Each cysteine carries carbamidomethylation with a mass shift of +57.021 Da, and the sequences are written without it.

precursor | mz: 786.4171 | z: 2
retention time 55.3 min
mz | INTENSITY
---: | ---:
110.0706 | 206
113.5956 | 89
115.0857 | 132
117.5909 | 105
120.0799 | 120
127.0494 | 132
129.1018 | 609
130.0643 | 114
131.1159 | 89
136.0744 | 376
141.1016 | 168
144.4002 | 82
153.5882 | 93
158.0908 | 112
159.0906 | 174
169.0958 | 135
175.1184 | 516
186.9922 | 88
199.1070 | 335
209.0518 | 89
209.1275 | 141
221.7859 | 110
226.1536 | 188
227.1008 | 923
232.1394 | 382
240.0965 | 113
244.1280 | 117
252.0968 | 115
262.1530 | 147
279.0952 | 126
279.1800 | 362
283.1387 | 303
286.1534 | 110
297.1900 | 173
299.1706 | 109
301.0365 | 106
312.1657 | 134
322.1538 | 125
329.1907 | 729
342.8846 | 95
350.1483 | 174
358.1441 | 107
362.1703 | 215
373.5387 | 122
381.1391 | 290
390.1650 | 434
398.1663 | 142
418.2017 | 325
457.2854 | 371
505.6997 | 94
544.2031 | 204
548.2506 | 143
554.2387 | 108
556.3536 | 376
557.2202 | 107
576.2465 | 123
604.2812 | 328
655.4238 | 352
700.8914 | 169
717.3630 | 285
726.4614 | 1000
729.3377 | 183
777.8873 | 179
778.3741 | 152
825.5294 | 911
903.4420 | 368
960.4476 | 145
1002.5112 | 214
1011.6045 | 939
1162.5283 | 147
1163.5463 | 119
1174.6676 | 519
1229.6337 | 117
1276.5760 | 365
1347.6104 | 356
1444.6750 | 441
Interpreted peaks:
mz,ion
175.12,y1
232.14,y2
329.19,y3
457.29,y4
556.35,y5
655.42,y6
726.46,y7
825.53,y8
1011.60,y9
1174.67,y10
700.89,y12++
398.17,b4
158.09,y1-NH3
312.17,y3-NH3
252.10,b3-NH3
381.14,b4-NH3
544.20,b5-NH3
199.11,int. PE-CO
227.10,int. PE
286.15,int. WV
322.15,int. YW-CO
350.15,int. YW
390.17,int. PEY
576.25,int. PEYW
136.07,Y immonium
159.09,W immonium
Ranking:
1) GNPEYWVAVVKPGR 0.99
Modified residues: none
Formula: C73H110N20O19
Calculated mass: 1570.8256 Da
Error: -3.8 ppm
Matched intensity: 53%
Backbone bonds with an ion: 11 of 13
Precursor neutral mass: 1570.820 Da
Stretches of unproven order: G1-N2, P3-E4
Probable second peptide in the scan: KPANCVWLWGEGR/2 at m/z 786.89, with b2 226.15, b3 297.19, y4 418.20, y5 604.28, y6 717.36, y7 903.44, y8 1002.51, y10 1276.58, y12 1444.68

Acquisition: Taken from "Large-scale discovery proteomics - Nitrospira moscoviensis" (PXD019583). The sample was obtained from Nitrospira moscoviensis. Digested with trypsin. Recorded on Q Exactive.